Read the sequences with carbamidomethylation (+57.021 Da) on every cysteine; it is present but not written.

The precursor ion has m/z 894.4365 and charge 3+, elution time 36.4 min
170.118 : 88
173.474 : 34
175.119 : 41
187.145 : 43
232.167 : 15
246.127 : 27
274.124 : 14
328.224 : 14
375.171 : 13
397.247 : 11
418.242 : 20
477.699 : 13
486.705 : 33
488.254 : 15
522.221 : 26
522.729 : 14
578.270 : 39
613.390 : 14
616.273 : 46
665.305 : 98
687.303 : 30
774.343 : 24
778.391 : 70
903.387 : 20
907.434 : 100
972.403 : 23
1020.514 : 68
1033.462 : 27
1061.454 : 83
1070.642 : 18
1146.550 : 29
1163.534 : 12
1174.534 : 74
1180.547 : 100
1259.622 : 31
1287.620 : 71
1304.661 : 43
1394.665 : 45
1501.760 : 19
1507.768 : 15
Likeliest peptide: RDTAGDASESALLK[hydroxyisobutyryl]CIELSCGSVR (90%)
Chemical formula: C108H185N33O42S2 | Precursor mass error: +3.0 ppm | Backbone bonds with an ion: 15 of 23 | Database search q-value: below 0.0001 | Precursor neutral mass: 2680.288 Da
Fragment annotation: {"175.119": "y1", "246.127": "internal-CI-CO", "274.124": "internal-CI", "328.224": "internal-LK[hydroxyisobutyryl]", "375.171": "internal-K[hydroxyisobutyryl]C", "418.242": "y4", "486.705": "b10-H2O 2+", "488.254": "internal-LK[hydroxyisobutyryl]C", "522.221": "b11-H2O 2+", "578.270": "y5", "616.273": "b6", "665.305": "y6", "687.303": "b7", "774.343": "b8", "778.391": "y7", "903.387": "b9", "907.434": "y8", "972.403": "b10-H2O", "1020.514": "y9", "1033.462": "a11", "1061.454": "b11", "1146.550": "y21-NH3 2+", "1163.534": "y10-NH3", "1174.534": "b12", "1180.547": "y10", "1259.622": "a13", "1287.620": "b13", "1394.665": "y11", "1501.760": "b14", "1507.768": "y12"}

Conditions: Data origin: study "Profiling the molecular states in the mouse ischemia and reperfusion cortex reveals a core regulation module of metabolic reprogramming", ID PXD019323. The sample was taken from Mus musculus. Cleaved with trypsin. How were the spectra acquired? On Q Exactive Plus, using HCD.